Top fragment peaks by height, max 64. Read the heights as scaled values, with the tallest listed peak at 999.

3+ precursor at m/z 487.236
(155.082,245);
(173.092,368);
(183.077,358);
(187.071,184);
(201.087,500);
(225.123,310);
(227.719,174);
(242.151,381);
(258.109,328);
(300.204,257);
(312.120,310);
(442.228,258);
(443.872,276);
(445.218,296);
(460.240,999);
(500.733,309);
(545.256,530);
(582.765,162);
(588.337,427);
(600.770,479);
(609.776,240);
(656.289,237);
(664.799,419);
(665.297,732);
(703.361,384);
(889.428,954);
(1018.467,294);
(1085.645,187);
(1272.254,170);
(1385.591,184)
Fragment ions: 173.092 is y3-H2O^2, 183.077 is int. EA-H2O, 187.071 is int. EG, 201.087 is int. EA, 225.123 is b2-NH3, 242.151 is b2, 258.109 is int. QE, 442.228 is b4, 445.218 is y8^2, 460.240 is y4, 500.733 is b9^2, 545.256 is y10^2, 588.337 is y5, 600.770 is y11-H2O^2, 609.776 is y11^2, 664.799 is y12-H2O^2, 665.297 is y12-NH3^2, 703.361 is y6, 889.428 is y8, 1018.467 is y9
Candidate peptides:
#1 IQEAEGEDKPSEK | almost certain
Monoisotopic mass: 1458.6838 Da; Explained intensity: 80%; Bonds covered: 7 of 12; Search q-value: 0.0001; From protein: Uncharacterized protein (EHI_020080, C4MAN1); Location: 174-186; Protein's organism: Entamoeba histolytica

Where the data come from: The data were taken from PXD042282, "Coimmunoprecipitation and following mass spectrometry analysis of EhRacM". The sample was taken from Entamoeba histolytica HM-1:IMSS. Sample conditions: strain: HM-1:IMSS; material: trophozoites; genotype: empty vector (pEhEx-HA mock); treatment: DSP crosslinking; medium: BIS medium; extract: anti-HA co-immunoprecipitation eluate. The digest was prepared with trypsin. The instrument was Orbitrap Fusion Lumos.